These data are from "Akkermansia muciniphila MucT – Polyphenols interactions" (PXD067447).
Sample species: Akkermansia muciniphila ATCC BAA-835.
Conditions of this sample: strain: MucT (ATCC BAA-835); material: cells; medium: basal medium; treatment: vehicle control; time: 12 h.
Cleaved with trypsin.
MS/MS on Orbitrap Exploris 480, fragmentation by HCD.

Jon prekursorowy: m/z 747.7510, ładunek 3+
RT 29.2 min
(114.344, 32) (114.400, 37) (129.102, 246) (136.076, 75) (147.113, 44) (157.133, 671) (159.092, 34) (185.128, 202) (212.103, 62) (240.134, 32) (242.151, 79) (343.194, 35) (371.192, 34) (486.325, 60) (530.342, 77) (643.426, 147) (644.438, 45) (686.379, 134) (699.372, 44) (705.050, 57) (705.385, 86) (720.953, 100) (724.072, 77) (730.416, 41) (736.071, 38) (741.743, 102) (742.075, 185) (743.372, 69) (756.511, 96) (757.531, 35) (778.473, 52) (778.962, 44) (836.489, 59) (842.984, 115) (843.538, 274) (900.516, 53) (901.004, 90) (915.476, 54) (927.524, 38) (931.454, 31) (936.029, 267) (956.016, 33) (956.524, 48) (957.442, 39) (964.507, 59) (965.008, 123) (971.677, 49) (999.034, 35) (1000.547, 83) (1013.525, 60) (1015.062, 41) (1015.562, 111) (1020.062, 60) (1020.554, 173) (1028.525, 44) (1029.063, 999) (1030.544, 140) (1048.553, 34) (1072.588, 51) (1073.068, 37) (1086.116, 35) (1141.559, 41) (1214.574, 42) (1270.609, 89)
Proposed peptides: {"AIGEWEDRLAEKSLLQRVK": "99%"}
PTMs: none | Elemental formula: C99H165N29O30 | Calculated monoisotopic mass: 2240.2277 Da | Precursor error: +1.5 ppm | Share of listed intensity explained: 71% | Cleavages seen: 15 of 18 | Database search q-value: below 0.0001 | Observed mass: 2240.231 Da
Annotation: 129.102 is y1-H2O, 147.113 is y1, 157.133 is a2, 159.092 is immonium W, 185.128 is b2, 242.151 is b3, 371.192 is b4, 486.325 is y8 2+, 530.342 is y4, 643.426 is y5, 686.379 is y17 3+, 720.953 is y12 2+, 724.072 is y18 3+, 741.743 is precursor-H2O 3+, 742.075 is precursor-NH3 3+, 743.372 is b13 2+, 756.511 is y6, 778.473 is y13 2+, 842.984 is y14 2+, 843.538 is y7, 927.524 is y15-NH3 2+, 936.029 is y15 2+, 957.442 is b8, 1000.547 is y16 2+, 1020.062 is y17-H2O 2+, 1020.554 is y17-NH3 2+, 1029.063 is y17 2+, 1141.559 is b10, 1270.609 is b11